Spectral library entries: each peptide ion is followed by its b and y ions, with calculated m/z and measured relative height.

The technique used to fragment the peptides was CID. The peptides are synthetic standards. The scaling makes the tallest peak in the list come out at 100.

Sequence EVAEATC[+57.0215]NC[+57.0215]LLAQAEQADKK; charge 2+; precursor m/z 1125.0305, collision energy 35
390.235 4 y3
429.198 2 b4
461.272 8 y4
500.235 2 b5
589.330 15 y5
601.283 2 b6
607.841 2 y11++
718.373 18 y6
744.877 4 y13++
761.313 2 b7
789.410 45 y7
824.893 12 y14++
875.356 29 b8
910.935 54 y16++
917.469 29 y8
975.456 29 y17++
988.506 100 y9
1010.975 52 y18++
1035.387 7 b9
1051.978 2 b19++
1060.509 15 y19++
1101.590 49 y10
1148.471 6 b10
1214.674 25 y11
1261.555 13 b11
1332.592 9 b12
1374.705 25 y12
1460.651 8 b13
1488.748 23 y13
1531.688 6 b14
1648.778 18 y14
1660.731 4 b15
1749.826 18 y15
1788.789 3 b16
1820.863 7 y16
1859.826 3 b17
1949.906 1 y17
1974.853 10 b18

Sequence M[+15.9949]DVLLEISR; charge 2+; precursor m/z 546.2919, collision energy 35
175.119 15 y1
252.642 2 y4++
262.151 22 y2
263.070 30 b2
309.184 2 y5++
362.138 82 b3
365.727 3 y6++
375.235 23 y3
415.261 7 y7++
475.222 35 b4
504.278 61 y4
588.306 23 b5
617.362 70 y5
717.349 14 b6
730.446 100 y6
829.514 23 y7
830.433 18 b7
917.465 10 b8
944.541 3 y8

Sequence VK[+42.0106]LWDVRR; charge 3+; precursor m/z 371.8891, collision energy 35
175.119 8 y1
215.648 100 y3++
270.181 12 b2
366.201 3 y5++
383.265 5 b3
422.743 45 y6++
507.796 19 y7++
569.345 1 b4
684.372 23 b5

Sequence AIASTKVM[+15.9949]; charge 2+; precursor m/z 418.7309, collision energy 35
166.053 5 y1
185.128 37 b2
256.166 11 b3
265.122 1 y2
326.670 3 y6++
343.198 5 b4
383.212 3 y7++
393.217 6 y3
444.245 2 b5
494.264 9 y4
581.296 23 y5
652.333 100 y6
671.409 4 b7

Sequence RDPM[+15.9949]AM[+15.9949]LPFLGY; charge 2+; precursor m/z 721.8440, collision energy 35
239.103 2 y2
352.187 4 y3
472.720 7 b8++
516.224 4 b4
546.254 20 b9++
587.261 4 b5
596.308 33 y5
602.796 100 b10++
631.307 44 b11++
709.392 6 y6
734.296 7 b6
847.380 38 b7
856.427 2 y7
927.464 2 y8
944.433 1 b8
1091.501 16 b9
1171.553 2 y10
1204.585 6 b10

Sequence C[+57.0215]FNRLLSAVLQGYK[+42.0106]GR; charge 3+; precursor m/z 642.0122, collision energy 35
201.627 2 y3++
232.140 12 y2
283.158 3 y4++
289.629 1 b4++
311.669 3 y5++
346.171 7 b5++
375.698 5 y6++
402.246 16 y3
402.713 4 b6++
422.149 2 b3
432.240 21 y7++
446.229 5 b7++
481.747 19 b8++
517.293 17 y9++
531.282 100 b9++
560.809 20 y10++
565.309 30 y4
578.250 15 b4
587.824 74 b10++
617.351 4 y11++
622.331 100 y5
651.853 5 b11++
673.893 13 y12++
680.364 36 b12++
691.334 4 b5
750.389 50 y6
751.944 6 y13++
761.895 10 b13++
804.419 13 b6
808.965 2 y14++
846.948 49 b14++
863.473 22 y7
875.459 10 b15++
882.499 3 y15++
891.451 7 b7
962.542 17 y8
1061.556 21 b9
1120.611 2 y10
1174.640 4 b10

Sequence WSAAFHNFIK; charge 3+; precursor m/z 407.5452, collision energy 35
147.113 5 y1
274.119 5 b2
329.687 11 y5++
350.664 2 b6++
403.221 3 y6++
438.740 19 y7++
474.259 33 y8++
517.775 100 y9++
521.308 8 y4
537.761 27 b9++
658.367 3 y5

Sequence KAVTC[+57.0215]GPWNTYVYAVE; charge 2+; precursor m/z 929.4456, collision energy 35
299.208 1 b3
318.166 1 y3
400.255 4 b4
481.229 7 y4
560.286 5 b5
580.298 2 y5
617.308 3 b6
689.335 3 b12++
743.361 2 y6
770.866 10 b13++
806.385 68 b14++
844.409 1 y7
855.919 100 b15++
900.440 4 b8
1014.483 3 b9
1115.530 4 b10
1278.594 7 b11
1298.605 2 y11
1377.662 21 b12
1540.725 8 b13
1559.683 2 y13
1611.762 5 b14

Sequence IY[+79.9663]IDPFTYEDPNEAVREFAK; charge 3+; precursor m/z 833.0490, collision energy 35
357.121 72 b2
365.218 4 y3
410.737 1 y7++
470.205 17 b3
475.259 2 y8++
494.261 3 y4
532.280 1 y9++
580.807 89 y10++
585.232 46 b4
638.320 17 y11++
650.362 7 y5
682.285 4 b5
702.841 11 y12++
749.430 4 y6
784.373 47 y13++
820.468 9 y7
908.431 15 y15++
930.401 7 b7
949.510 9 y8
956.957 100 y16++
1014.471 73 y17++
1063.553 4 y9
1066.964 3 b17++
1071.013 50 y18++
1093.464 5 b8
1160.606 26 y10
1176.017 2 b19++
1192.528 19 y19++
1222.507 3 b9
1275.633 3 y11
1337.534 9 b10
1404.675 2 y12
1567.739 1 y13

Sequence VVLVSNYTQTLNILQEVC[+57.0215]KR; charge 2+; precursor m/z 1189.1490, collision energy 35
411.297 3 b4
463.245 8 y3
498.329 3 b5
562.313 16 y4
612.372 4 b6
636.858 2 y10++
687.382 8 y11++
691.356 19 y5
751.411 2 y12++
775.435 9 b7
801.935 11 y13++
819.414 42 y6
876.483 8 b8
883.467 4 y14++
932.498 100 y7
940.488 12 y15++
984.004 43 y16++
1004.541 14 b9
1033.539 35 y17++
1045.582 33 y8
1090.081 33 y18++
1102.093 8 b19++
1105.589 11 b10
1139.615 11 y19++
1159.625 80 y9
1218.673 8 b11
1272.709 29 y10
1332.716 10 b12
1373.757 51 y11
1445.800 24 b13
1501.816 30 y12
1558.884 5 b14
1602.863 48 y13
1686.943 2 b15
1765.927 16 y14
1815.985 7 b16
1879.969 8 y15
1967.001 19 y16

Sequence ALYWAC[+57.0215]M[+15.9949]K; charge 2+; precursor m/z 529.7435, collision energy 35
185.128 9 b2
294.148 2 y2
348.192 16 b3
437.683 100 y6++
454.179 16 y3
494.225 4 y7++
525.216 5 y4
605.308 10 b5
711.295 52 y5
765.339 2 b6
874.359 47 y6
912.374 3 b7

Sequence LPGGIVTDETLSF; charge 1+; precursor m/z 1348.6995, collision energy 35
537.340 10 b6
596.293 1 y5
638.387 5 b7
753.414 25 b8
812.367 2 y7
882.457 19 b9
911.436 5 y8
983.504 48 b10
1024.520 3 y9
1096.589 100 b11
1138.563 11 y11
1183.620 31 b12
1235.615 20 y12

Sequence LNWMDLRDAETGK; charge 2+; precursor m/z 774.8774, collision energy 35
228.134 6 b2
305.182 37 y3
414.214 21 b3
434.225 7 y4
445.241 4 y8++
502.754 1 y9++
505.262 52 y5
522.750 1 b8++
545.254 4 b4
558.269 2 b9++
568.274 9 y10++
620.289 18 y6
622.790 3 b10++
660.281 20 b5
661.314 100 y11++
673.314 5 b11++
701.825 4 b12++
718.335 33 y12++
889.474 72 y8
929.466 22 b7
1004.501 43 y9
1044.493 90 b8
1115.530 23 b9
1135.541 38 y10
1244.573 98 b10
1321.620 19 y11
1345.620 33 b11
1402.642 23 b12

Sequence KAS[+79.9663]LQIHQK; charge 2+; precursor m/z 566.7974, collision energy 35
200.139 44 b2
240.615 26 b4++
263.161 4 y4++
275.171 40 y2
304.644 100 b5++
327.190 3 y5++
361.186 4 b6++
367.138 9 b3
383.732 29 y6++
412.230 94 y3
467.231 22 y7++
480.222 37 b4
493.745 82 b8++
502.750 55 y8++
525.314 70 y4
608.280 15 b5
653.373 48 y5
721.364 61 b6
766.457 74 y6
858.423 70 b7
933.455 34 y7
986.482 36 b8
1004.492 39 y8